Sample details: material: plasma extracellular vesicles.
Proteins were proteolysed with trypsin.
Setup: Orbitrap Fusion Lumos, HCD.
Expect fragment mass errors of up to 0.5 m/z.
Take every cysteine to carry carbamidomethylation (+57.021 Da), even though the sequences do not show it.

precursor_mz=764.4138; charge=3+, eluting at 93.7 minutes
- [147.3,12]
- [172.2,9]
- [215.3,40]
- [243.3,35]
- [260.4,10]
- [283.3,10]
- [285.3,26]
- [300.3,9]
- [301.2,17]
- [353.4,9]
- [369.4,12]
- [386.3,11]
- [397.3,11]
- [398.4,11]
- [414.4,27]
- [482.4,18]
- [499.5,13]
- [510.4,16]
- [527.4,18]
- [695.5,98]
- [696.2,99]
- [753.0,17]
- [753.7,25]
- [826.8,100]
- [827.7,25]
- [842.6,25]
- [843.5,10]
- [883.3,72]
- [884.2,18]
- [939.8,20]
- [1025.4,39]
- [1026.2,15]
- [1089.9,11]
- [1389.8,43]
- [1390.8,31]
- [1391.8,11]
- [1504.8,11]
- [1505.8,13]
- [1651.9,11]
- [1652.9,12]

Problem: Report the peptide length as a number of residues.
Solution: It has 20 residues.

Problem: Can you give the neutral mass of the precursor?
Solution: 2290.220 Da, from (m/z − 1.00728) × 3.

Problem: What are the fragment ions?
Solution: 147.3: y1, 260.4: y2, 842.6: y7, 1389.8: y12, 695.5: y12²⁺, 1504.8: y13, 753.0: y13²⁺, 1651.9: y14, 826.8: y14²⁺, 883.3: y15²⁺, 939.8: y16²⁺, 1025.4: y18²⁺, 1089.9: y19²⁺, 243.3: b2, 300.3: b3, 414.4: b4, 527.4: b5, 283.3: b3-NH3, 397.3: b4-NH3, 510.4: b5-NH3, 215.3: a2, 386.3: a4, 499.5: a5, 843.5: y7+i, 1390.8: y12+i, 1505.8: y13+i, 1652.9: y14+i

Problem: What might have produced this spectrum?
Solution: IEGNLIFDPSSYLPRESLLK - 99%

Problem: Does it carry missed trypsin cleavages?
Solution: The chain stayed uncut after R15, which makes 1.

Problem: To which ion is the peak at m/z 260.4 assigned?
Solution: You are looking at y2 at m/z 260.4, which corresponds to the last 2 residues (LK), charge 1+.

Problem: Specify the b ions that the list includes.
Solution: b2, b3, b4 and b5.